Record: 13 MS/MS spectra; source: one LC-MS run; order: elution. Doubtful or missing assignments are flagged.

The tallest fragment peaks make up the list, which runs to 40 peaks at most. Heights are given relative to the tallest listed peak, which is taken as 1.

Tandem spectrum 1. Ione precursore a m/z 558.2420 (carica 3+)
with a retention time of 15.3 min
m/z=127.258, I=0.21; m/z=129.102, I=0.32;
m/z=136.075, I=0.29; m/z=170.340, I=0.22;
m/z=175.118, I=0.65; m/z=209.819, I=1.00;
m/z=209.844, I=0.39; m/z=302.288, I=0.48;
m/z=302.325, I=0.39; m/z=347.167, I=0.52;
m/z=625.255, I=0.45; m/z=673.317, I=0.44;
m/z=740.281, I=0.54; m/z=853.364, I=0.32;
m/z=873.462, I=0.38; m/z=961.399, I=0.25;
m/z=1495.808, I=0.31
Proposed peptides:
  KAETNEM(ox)IDYDGDR, probability 0.90
Peak annotations:
175.118 → y1
740.281 → y6
347.167 → y3
625.255 → y5
673.317 → b6
853.364 → y7
136.075 → immonium Y

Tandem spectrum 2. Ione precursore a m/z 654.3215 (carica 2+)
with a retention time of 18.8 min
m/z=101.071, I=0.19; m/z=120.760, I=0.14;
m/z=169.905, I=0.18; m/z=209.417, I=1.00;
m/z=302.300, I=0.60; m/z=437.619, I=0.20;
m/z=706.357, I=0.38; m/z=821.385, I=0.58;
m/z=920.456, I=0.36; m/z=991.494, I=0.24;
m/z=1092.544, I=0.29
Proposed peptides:
  QSTAVDGGFAAQR, probability 0.90
Peak annotations:
821.385 → y8
706.357 → y7
920.456 → y9
1092.544 → y11
991.494 → y10
101.071 → a1

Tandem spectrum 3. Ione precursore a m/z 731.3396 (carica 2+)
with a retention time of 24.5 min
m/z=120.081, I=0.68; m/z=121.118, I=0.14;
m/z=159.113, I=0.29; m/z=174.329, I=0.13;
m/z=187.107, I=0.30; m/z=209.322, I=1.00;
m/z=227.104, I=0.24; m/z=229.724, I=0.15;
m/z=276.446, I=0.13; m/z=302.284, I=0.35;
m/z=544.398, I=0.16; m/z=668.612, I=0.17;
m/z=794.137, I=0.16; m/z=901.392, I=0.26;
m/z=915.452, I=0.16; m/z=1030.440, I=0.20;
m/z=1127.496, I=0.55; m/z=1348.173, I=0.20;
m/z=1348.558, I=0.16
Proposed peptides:
  SVFPETYSSSNSR via the M+1 peak, probability 0.90
Peak annotations:
120.081 → immonium F
1127.496 → y10
187.107 → b2
159.113 → a2
901.392 → y8
227.104 → internal-PE
1030.440 → y9

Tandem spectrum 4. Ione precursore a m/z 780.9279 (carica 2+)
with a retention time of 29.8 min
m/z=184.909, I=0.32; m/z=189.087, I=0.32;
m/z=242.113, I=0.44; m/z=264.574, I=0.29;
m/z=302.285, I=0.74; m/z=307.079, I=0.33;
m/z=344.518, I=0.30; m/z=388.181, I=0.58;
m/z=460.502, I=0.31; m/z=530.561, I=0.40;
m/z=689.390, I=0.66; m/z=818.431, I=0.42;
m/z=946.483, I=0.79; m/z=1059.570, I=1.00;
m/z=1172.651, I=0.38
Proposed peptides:
  TSAQIIQESQSIVR via the M+1 peak, probability 0.90
Peak annotations:
1059.570 → y9
946.483 → y8
689.390 → y6
388.181 → b4
242.113 → b3-H2O
818.431 → y7
1172.651 → y10
189.087 → b2

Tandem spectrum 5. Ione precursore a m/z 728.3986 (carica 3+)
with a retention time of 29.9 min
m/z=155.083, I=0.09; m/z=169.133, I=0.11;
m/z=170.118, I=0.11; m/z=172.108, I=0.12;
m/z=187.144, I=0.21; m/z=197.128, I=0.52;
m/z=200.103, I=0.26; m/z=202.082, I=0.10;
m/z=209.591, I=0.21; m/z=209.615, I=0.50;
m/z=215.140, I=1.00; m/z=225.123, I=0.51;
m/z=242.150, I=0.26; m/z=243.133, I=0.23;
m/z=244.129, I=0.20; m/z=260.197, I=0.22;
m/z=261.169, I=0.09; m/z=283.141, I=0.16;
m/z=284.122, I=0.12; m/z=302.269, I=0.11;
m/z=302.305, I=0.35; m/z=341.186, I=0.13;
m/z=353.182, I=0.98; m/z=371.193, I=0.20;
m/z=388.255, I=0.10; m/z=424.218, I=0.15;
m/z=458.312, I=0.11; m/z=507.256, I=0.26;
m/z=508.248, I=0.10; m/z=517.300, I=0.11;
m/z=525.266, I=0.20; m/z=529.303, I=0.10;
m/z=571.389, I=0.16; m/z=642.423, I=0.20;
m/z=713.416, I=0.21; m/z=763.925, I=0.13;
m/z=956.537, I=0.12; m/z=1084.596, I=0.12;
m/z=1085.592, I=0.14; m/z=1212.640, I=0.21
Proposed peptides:
  ELQATLSNIQQSRPVEQLK via the M+1 peak, probability 0.98
Peak annotations:
215.140 → a2
353.182 → b3-H2O
197.128 → internal-PV
225.123 → b2-H2O
242.150 → internal-LQ
200.103 → internal-QA
243.133 → b2
260.197 → y2
713.416 → y6
371.193 → b3
525.266 → b5-H2O
424.218 → b4-H2O
1085.592 → y9 isotope
763.925 → y13 2+
172.108 → internal-QA-CO
956.537 → y8
1084.596 → y9
517.300 → y4
169.133 → internal-PV-CO
388.255 → y3
202.082 → internal-SN

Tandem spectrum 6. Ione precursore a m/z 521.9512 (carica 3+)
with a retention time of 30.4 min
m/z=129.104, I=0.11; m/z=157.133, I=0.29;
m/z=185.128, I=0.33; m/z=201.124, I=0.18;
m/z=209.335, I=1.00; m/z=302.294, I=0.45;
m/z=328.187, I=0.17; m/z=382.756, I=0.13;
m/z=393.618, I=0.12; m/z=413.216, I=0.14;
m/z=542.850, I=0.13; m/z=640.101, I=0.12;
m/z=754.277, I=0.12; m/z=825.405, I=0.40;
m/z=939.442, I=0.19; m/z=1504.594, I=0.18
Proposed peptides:
  LAVDLLNPSVEHEK, probability 0.90
Peak annotations:
825.405 → y7
185.128 → b2
157.133 → a2
939.442 → y8
328.187 → internal-VDL
413.216 → y3
129.104 → y1-H2O

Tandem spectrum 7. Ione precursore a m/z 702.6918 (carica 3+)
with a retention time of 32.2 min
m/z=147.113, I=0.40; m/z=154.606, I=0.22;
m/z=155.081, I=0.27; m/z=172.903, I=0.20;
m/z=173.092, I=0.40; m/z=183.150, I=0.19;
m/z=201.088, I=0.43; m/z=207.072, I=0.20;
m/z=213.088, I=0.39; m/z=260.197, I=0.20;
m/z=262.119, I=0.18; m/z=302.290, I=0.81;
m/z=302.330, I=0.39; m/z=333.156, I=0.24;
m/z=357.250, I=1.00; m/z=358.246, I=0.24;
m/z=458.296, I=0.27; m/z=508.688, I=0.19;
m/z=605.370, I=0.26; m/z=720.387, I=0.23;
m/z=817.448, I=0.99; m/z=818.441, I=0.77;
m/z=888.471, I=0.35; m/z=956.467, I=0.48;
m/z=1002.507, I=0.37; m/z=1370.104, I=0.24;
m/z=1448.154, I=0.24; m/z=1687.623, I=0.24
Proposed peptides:
  AEAKPETTQFNAPDFTPLK via the M+1 peak, probability 0.99
Peak annotations:
357.250 → y3
817.448 → y7
956.467 → b9
201.088 → b2
147.113 → y1
173.092 → a2
213.088 → internal-PD
1002.507 → y9
888.471 → y8
458.296 → y4
605.370 → y5
333.156 → internal-FNA
720.387 → y6
260.197 → y2
262.119 → internal-FN

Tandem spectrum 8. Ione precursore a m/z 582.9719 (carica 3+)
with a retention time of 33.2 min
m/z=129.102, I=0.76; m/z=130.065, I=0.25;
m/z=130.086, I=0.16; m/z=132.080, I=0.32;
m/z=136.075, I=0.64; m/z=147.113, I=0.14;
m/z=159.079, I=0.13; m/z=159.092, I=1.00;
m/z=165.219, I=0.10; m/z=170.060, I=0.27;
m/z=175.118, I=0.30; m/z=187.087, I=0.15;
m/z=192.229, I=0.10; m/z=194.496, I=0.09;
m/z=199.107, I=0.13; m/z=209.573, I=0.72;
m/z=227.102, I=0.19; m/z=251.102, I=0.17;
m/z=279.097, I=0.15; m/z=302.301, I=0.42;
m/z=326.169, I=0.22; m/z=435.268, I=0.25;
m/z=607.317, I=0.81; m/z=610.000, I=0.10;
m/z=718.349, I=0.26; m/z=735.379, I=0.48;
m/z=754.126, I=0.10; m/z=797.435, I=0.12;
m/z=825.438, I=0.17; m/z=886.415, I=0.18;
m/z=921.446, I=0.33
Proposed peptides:
  KVPEVNSAWQGDFIR via the M+1 peak, probability 0.90
Peak annotations:
159.092 → immonium W
607.317 → y5
735.379 → y6
921.446 → y7
175.118 → y1
718.349 → y6-NH3
435.268 → y3
326.169 → internal-VPE
825.438 → b8

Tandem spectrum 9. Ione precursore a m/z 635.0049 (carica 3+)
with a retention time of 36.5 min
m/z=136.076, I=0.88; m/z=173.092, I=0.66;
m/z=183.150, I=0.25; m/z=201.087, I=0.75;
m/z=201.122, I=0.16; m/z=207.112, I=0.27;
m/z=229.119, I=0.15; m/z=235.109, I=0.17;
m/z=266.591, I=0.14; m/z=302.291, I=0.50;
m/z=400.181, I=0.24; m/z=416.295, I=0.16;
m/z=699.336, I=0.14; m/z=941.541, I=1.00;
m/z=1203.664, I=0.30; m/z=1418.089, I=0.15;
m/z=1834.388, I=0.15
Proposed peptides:
  AEVDANVYVPLEADLRK via the M+1 peak, probability 0.85
  anything else, probability 0.15
Peak annotations:
941.541 → y8
136.076 → immonium Y
201.087 → b2
173.092 → a2
1203.664 → y10
400.181 → internal-VDAN
416.295 → y3
201.122 → internal-EV-CO
229.119 → internal-EV
699.336 → b7

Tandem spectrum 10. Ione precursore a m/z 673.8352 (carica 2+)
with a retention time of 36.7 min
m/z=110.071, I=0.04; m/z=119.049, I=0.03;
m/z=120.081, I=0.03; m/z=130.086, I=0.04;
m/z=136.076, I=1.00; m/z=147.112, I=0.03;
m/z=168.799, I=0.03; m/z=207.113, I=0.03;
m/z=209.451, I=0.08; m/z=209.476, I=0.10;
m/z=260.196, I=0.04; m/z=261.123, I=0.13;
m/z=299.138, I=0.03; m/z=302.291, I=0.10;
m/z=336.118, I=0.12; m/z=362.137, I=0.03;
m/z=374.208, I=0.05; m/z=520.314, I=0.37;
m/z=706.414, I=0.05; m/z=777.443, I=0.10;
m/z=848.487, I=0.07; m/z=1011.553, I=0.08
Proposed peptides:
  DGYYAASVPYIK, probability 0.99
Peak annotations:
136.076 → immonium Y
520.314 → y4
261.123 → internal-PY
336.118 → b3
777.443 → y7
1011.553 → y9
848.487 → y8
374.208 → internal-PYI
706.414 → y6
130.086 → y1-NH3
260.196 → y2
147.112 → y1

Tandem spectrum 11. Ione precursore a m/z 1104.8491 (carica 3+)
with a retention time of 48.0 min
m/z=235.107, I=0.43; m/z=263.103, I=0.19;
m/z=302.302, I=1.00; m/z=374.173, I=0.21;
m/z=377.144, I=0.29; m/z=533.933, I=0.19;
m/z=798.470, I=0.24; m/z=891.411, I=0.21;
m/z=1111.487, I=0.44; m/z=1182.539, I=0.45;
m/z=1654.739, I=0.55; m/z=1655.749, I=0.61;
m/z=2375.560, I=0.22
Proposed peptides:
  DFNIM(ox)QSQGQEHILPEFVAGYSDEGLSGAR via the M+1 peak, probability 0.60
  anything else, probability 0.40
Peak annotations:
1655.749 → y16 isotope
1654.739 → y16
1182.539 → y12
1111.487 → y11
235.107 → a2
377.144 → b3
891.411 → y9
263.103 → b2

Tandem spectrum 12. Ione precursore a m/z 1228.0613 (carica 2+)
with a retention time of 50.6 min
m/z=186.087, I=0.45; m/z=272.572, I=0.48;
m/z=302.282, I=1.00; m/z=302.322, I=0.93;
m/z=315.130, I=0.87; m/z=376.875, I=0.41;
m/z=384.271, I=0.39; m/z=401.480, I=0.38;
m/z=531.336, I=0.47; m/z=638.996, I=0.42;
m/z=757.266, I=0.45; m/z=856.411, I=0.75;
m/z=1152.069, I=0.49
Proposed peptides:
  GQEVPFEIYDAADYPSYNFTK via the M+1 peak, probability 0.60
  anything else, probability 0.40
Peak annotations:
315.130 → b3
856.411 → y7
186.087 → b2

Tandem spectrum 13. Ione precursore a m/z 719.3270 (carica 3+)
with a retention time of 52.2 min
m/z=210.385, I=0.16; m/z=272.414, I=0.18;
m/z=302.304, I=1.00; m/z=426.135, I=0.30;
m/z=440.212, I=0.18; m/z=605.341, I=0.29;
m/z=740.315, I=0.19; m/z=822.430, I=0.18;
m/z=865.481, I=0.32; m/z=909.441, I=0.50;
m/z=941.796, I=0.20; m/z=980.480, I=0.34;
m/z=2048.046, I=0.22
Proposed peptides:
  YDM(ox)YPLNDFASGQYWIR via the M+1 peak, probability 0.85
  anything else, probability 0.15
Peak annotations:
909.441 → y7
980.480 → y8
426.135 → b3
822.430 → y6
440.212 → internal-PLND

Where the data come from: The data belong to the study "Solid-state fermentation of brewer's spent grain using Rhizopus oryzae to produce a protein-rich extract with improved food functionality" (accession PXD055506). The study covers Hordeum vulgare and Rhizopus arrhizus. Brewer's spent grain, a brewing side stream, was fermented in solid state with the edible fungus Rhizopus oryzae to make a protein-rich extract for food use. Proteomics characterised the protein composition of raw and fermented spent grain and of protein extracts made from fermented and non-fermented grain, including different fermentation times. Sample details: treatment: solid-state fermentation with Rhizopus oryzae; material: brewer's spent grain. Digestion enzyme: trypsin. MS/MS on Q Exactive HF, fragmentation by HCD.